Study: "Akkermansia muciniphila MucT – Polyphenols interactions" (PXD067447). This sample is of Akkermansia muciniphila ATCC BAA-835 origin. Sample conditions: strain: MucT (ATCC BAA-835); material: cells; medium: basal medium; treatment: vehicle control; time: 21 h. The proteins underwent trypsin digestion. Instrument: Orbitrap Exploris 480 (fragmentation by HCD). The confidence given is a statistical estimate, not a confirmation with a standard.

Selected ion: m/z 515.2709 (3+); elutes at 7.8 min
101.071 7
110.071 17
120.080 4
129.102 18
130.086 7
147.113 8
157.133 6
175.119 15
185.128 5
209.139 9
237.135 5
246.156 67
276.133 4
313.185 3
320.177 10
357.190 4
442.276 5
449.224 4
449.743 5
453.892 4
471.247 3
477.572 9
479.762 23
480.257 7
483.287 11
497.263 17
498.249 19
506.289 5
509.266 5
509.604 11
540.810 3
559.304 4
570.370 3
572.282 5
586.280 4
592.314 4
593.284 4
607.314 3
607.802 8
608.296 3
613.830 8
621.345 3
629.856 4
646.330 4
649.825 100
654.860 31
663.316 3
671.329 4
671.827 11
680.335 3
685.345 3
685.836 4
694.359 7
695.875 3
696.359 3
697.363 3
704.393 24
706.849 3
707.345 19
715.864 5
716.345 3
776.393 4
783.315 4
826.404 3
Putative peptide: IAQASDRRGVEDAR - 99%
Elemental formula: C61H106N24O23
Calculated monoisotopic mass: 1542.7863 Da
Cleavages seen: 9 of 13
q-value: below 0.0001
Protein: Phenylalanine--tRNA ligase alpha subunit (pheS, B2UP39)
Residues: 16-29
Precursor neutral mass: 1542.791 Da
Residues the ladder does not order: A4-S5, G9-E11
Peak assignments:
175.119: y1
246.156: y2
479.762: y8(2+)
680.335: y12(2+)
453.892: y12(3+)
715.864: y13(2+)
477.572: y13(3+)
185.128: b2
313.185: b3
471.247: b5
586.280: b6
449.743: b8(2+)
592.314: b11(2+)
649.825: b12(2+)
685.345: b13(2+)
572.282: y10-NH3(2+)
607.314: y11-H2O(2+)
607.802: y11-NH3(2+)
671.329: y12-H2O(2+)
671.827: y12-NH3(2+)
706.849: y13-H2O(2+)
707.345: y13-NH3(2+)
157.133: a2
509.266: parent-H2O(3+)
509.604: parent-NH3(3+)
101.071: imm Q